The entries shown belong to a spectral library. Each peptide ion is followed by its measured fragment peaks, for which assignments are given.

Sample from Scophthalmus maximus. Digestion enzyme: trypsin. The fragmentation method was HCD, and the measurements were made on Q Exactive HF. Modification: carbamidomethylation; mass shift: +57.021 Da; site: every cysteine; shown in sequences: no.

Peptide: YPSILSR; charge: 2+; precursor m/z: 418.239
110.071:2
112.087:2 imm. R-NH3
116.071:1
119.049:1
120.069:1
120.072:1
120.081:100
129.102:2
130.086:2
136.062:2
136.065:1
136.076:72 imm. Y
136.089:2
143.118:3
147.044:7
147.113:3
151.902:1
155.083:1
157.096:6 int. PS-CO
158.093:3 y(1)-NH3
159.077:2
165.102:3
167.082:2 int. PS-H2O
173.128:5 int. SI-CO
175.087:3
175.119:14 y(1)
181.912:1
185.092:11 int. PS
185.166:1
187.144:3
199.181:2
201.123:5 int. SI
215.115:2
217.098:10
223.154:1
225.979:1
229.118:2
230.078:2
232.140:13
233.128:14 a(2)
234.127:4
245.093:9
245.123:2 y(2)-NH3
261.124:11 b(2)
262.119:10
262.152:5 y(2)
280.166:2 int. PSI-H2O
298.177:3 int. PSI
312.784:1
327.701:2 y(6)-H2O^2
328.199:3
336.666:2
336.706:100 y(6)^2
336.759:2
343.160:1
345.224:36
348.158:1 b(3)
358.209:2 y(3)-NH3
360.120:3
375.235:19 y(3)
377.143:9
400.715:1
409.236:1 precursor-H2O^2
409.728:1 precursor-NH3^2
410.224:1
427.201:3
445.209:10
458.309:19
488.319:22 y(4)
524.274:1
538.295:2
557.344:5 y(5)-H2O
558.337:2
573.335:41
575.259:1
575.351:94 y(5)
583.304:2
585.335:7
586.353:2
609.325:1
610.298:1
621.371:4
634.369:1
651.378:2
652.340:2
653.335:2
654.399:2 y(6)-H2O
655.379:3 y(6)-NH3
670.350:10
672.404:52 y(6)
672.550:2
687.378:31
698.357:1
724.371:2
737.382:2
802.199:1
Confidence: 0.99